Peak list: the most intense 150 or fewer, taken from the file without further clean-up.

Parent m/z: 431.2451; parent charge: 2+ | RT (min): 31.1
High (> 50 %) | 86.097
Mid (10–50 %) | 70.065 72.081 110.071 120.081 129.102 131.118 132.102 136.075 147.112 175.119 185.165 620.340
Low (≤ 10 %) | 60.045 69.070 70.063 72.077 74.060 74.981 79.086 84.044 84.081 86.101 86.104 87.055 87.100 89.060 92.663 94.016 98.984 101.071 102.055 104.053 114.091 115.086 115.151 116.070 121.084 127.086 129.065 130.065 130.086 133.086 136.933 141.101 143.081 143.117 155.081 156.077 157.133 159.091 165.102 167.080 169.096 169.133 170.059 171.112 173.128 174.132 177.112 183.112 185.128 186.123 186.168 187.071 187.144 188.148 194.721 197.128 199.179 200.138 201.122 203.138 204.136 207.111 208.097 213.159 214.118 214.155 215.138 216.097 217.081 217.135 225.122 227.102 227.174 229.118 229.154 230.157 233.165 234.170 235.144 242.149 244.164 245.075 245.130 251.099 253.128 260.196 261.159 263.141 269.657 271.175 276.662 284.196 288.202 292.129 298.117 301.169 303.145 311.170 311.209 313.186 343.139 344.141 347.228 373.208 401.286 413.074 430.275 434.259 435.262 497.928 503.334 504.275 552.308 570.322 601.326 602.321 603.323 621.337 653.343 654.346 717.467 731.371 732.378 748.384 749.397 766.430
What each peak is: 147.11 y1; 260.20 y2; 347.23 y3; 434.26 y4; 620.34 y5; 242.15 b2; 129.10 y1-H2O; 130.09 y1-NH3; 602.32 y5-H2O; 731.37 y6-NH3; 225.12 b2-NH3; 214.16 a2; 60.05 Imm-S; 84.04 Imm-Q-NH3; 84.08 Imm-K-NH3; 86.10 Imm-L/I; 101.07 Imm-Q; 159.09 Imm-W; 435.26 y4 isotope; 732.38 y6-NH3 isotope
Best hit: LQWSSLK
Estimated probability: 95%
Chemical formula: C40H64N10O11
Monoisotopic mass: 860.4756 Da
Explained intensity: 33%
Bonds covered: 5 of 6
Observed mass: 860.476 Da

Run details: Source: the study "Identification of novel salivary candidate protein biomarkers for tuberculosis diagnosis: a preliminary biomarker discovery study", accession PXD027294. The material is from Homo sapiens. Sample details: material: saliva. enzyme=trypsin. Mass spectrometer Q Exactive, fragmentation HCD.